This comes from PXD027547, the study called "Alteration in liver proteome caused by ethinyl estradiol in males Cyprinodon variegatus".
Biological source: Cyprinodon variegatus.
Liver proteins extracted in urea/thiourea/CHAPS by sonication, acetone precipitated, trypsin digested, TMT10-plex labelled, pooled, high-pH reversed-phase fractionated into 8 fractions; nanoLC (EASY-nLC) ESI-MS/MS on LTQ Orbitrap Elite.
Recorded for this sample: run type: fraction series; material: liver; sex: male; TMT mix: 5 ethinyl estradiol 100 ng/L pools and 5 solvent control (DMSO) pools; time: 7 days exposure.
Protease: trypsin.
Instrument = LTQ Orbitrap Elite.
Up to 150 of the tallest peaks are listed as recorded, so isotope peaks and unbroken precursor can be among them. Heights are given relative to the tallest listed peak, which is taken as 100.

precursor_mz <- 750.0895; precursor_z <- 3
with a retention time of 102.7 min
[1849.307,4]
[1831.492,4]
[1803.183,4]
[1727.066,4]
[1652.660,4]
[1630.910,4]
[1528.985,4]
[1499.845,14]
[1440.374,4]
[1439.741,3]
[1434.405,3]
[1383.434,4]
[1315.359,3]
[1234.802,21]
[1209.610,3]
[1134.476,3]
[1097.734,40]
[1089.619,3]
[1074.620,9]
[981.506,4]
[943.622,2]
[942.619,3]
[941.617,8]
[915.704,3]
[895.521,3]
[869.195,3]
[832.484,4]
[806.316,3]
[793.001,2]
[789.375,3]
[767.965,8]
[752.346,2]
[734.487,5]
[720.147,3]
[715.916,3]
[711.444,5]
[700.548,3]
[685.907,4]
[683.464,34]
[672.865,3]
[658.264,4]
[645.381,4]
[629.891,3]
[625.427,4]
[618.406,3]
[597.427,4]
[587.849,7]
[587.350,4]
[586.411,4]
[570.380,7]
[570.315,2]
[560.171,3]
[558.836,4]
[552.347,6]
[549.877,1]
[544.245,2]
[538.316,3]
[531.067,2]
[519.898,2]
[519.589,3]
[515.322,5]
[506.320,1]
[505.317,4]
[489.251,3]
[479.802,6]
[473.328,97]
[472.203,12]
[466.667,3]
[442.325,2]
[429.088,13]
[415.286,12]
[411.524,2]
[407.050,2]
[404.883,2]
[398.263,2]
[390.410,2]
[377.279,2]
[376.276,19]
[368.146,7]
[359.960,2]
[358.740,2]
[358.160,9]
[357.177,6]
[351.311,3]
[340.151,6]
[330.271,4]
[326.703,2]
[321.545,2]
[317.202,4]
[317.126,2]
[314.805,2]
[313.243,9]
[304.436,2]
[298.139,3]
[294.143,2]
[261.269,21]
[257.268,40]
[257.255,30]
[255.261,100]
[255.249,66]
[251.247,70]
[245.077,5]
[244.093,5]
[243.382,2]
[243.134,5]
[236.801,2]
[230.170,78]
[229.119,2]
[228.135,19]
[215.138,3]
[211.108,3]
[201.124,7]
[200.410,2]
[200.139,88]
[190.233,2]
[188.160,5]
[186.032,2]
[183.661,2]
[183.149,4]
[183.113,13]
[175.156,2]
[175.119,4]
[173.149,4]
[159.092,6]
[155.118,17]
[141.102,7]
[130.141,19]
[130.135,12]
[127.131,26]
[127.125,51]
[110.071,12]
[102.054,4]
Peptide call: NIEDLENWHGK(tmt)PIPK(tmt), almost certain
Mods: a TMT 6/10/11-plex tag on K11 and a TMT 6/10/11-plex tag on K15
Chemical formula: C97[13C]8H164N24[15N]2O28
Calculated monoisotopic mass: 2247.2417 Da
Mass error: +2.2 ppm
Share of listed intensity explained: 45%
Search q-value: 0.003
Neutral mass: 2247.247 Da
Residues the ladder does not order: N1-I2, N7-W8, G10-K11
Assigned peaks: [(102.054, "imm E"), (110.071, "imm H"), (127.125, "tag reporter"), (127.131, "tag reporter"), (130.135, "tag reporter"), (130.141, "tag reporter"), (159.092, "imm W"), (200.139, "a2"), (211.108, "b2-NH3"), (228.135, "b2"), (230.170, "whole tag"), (340.151, "b3-NH3"), (357.177, "b3"), (358.160, "internal-IED"), (376.276, "y1"), (377.279, "y1 13C"), (472.203, "b4"), (473.328, "y2"), (552.347, "internal-HGK(tmt)"), (586.411, "y3"), (625.427, "internal-GK(tmt)PI"), (683.464, "y4"), (767.965, "y9++"), (832.484, "y10++"), (1097.734, "y6"), (1134.476, "b9-NH3"), (1234.802, "y7")]